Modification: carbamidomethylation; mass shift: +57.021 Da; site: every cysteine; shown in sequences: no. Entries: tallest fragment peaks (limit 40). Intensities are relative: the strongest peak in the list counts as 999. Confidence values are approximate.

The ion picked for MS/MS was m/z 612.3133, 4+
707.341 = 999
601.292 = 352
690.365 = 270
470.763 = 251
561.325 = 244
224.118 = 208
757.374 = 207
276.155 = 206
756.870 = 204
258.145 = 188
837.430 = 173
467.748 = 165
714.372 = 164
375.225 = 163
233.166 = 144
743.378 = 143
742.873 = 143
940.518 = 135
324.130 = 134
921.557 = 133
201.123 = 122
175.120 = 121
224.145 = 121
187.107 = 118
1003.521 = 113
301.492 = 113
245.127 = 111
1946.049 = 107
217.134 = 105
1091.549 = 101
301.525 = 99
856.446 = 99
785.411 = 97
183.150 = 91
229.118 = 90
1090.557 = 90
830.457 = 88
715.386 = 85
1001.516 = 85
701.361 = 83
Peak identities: 276.155 = y2 +EK, 375.225 = y3 +V, 561.325 = y5 +SV, 690.365 = y6 +E, 837.430 = y7 +F, 467.748 = y8^2 +P, 601.292 = b5, 714.372 = b6 +L, 785.411 = b7 +A, 856.446 = b8 +A, 1003.521 = b9 +F, 1090.557 = b10 +S, 707.341 = b13^2 +HAD, 756.870 = b14^2 +V, 258.145 = y2-H2O, 187.107 = internal-SV, 201.123 = internal-DL-CO, 217.134 = internal-PF-CO, 229.118 = internal-DL, 245.127 = internal-PF, 324.130 = internal-HAD, 757.374 = b14^2 iso1
Candidates, best first:
- VRETDLAAFSHADVPFESVVEK, almost certain
Formula: C109H168N28O36 | Monoisotopic mass: 2445.2176 Da | Precursor mass error: +2.6 ppm | Matched intensity: 66% | Cleavages seen: 13 of 21 | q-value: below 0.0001

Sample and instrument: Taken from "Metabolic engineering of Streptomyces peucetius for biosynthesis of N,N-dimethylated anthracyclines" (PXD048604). Species of origin: Streptomyces peucetius subsp. caesius. Proteins were digested with trypsin. MS2 spectra: HCD, acquired on Q Exactive HF.